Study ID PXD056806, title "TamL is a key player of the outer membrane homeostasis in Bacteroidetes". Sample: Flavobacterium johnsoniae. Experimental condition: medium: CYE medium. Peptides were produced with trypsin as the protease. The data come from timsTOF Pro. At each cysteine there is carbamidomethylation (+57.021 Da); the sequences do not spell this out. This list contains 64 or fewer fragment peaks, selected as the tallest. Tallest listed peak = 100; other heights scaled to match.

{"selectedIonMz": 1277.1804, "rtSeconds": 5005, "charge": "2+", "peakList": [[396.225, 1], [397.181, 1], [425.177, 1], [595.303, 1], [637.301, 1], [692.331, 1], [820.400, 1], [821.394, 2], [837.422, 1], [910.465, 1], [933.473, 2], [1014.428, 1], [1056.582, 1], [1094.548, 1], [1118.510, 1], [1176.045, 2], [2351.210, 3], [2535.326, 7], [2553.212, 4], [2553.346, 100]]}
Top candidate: QQNAGPLQLPLNNVGVMALDYLGK [low]
Precursor neutral mass: 2552.346 Da
Fragment matches: y5 595.303, y8 910.465, y20²⁺ 1056.582, b8 837.422, b4-NH3 425.177, b7-NH3 692.331, b8-NH3 820.400, b9-NH3 933.473, parent 2553.346